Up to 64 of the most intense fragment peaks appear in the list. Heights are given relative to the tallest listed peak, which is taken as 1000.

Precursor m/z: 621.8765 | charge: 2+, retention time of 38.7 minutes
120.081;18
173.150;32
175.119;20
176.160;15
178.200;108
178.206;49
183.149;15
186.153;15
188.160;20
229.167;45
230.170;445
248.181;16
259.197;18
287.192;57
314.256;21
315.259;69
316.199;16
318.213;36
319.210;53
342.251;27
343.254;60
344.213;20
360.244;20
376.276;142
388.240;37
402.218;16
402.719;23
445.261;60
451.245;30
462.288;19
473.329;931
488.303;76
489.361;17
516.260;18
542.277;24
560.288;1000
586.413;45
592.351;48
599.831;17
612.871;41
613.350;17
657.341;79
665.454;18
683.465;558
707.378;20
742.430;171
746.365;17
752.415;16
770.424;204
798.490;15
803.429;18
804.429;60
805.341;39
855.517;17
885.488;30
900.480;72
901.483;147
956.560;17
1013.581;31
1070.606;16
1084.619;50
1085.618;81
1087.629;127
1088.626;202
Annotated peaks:
560.288  b(4)
473.329  y(2)
683.465  y(4)
230.170  cleaved tag
770.424  b(6)
742.430  a(6)
376.276  y(1)
657.341  b(5)
445.261  b(3)
287.192  b(1)
586.413  y(3)
612.871  prec-H2O(2+)
388.240  b(2)
542.277  b(4)-H2O
360.244  a(2)
259.197  a(1)
665.454  y(4)-H2O
855.517  y(6)
956.560  y(7)
752.415  b(6)-H2O
798.490  y(5)
Proposed sequence: (tmt)-GTGDPLPK(tmt) [99%]
Modifications: a TMT 6/10/11-plex tag on the N-terminus and a TMT 6/10/11-plex tag on K8
Elemental formula: C50[13C]8H97N11[15N]2O16
Theoretical neutral mass: 1241.7385 Da
Error: -0.1 ppm
Matched intensity: 68%
Cleavages seen: 7 of 7
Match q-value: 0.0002
Source protein: Elongin-A (Eloa, Q8CB77)
Residues: 348-355
Neutral mass: 1241.738 Da
Probable second peptide in the scan: (tmt)-IPPDSEK(tmt)/2 at m/z 622.37, with y(3) 592.351, y(4) 707.378, y(5) 804.429, y(6) 901.483

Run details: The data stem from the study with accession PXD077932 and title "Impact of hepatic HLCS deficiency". Origin (species): Mus musculus. Protease: trypsin. Spectra were recorded on Orbitrap Fusion Lumos using HCD fragmentation.